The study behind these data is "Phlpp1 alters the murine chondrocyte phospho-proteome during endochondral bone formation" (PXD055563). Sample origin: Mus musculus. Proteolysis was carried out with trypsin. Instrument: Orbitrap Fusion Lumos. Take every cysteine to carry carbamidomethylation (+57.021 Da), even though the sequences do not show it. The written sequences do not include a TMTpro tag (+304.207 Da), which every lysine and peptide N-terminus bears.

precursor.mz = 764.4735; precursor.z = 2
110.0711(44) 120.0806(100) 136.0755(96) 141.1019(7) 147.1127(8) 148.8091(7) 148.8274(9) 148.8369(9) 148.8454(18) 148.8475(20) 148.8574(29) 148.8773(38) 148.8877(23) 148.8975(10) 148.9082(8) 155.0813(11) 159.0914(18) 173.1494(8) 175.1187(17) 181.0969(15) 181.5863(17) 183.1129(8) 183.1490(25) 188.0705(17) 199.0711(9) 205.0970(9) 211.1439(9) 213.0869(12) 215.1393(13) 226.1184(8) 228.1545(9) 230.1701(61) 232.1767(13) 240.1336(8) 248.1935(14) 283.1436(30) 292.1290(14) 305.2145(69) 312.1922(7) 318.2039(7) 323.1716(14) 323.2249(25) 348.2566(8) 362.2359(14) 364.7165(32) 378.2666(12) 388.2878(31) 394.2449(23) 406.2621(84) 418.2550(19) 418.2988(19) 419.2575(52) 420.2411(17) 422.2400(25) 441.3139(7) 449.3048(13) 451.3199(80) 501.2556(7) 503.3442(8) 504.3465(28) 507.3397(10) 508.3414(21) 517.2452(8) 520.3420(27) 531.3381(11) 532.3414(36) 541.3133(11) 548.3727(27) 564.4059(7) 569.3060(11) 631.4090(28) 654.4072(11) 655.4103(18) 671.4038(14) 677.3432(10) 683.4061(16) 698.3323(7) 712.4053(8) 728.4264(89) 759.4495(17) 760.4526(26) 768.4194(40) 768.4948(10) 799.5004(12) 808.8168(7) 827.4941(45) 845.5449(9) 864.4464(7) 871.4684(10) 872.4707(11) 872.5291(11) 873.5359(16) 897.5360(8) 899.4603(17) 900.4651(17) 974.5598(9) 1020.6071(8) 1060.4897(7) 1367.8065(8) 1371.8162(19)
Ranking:
1) NLVELFGK	99%
Molecular formula: C59[13C]14H120N12[15N]4O18
Monoisotopic mass: 1526.9318 Da
Cleavages seen: 7 of 7
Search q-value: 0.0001
From protein: Integral membrane protein 2A (Itm2a, Q61500)
Protein's organism: Mus musculus
Observed mass: 1526.932 Da
Order taken from the database: none
Fragment ions: 120.0806 immonium F | 305.2145 tag ion | 419.2575 b1 | 451.3199 y1 | 504.3465 a2 | 508.3414 y2 | 532.3414 b2 | 631.4090 b3 | 655.4103 y3 | 760.4526 b4 | 768.4948 y4 | 845.5449 a5 | 873.5359 b5 | 897.5360 y5 | 1020.6071 b6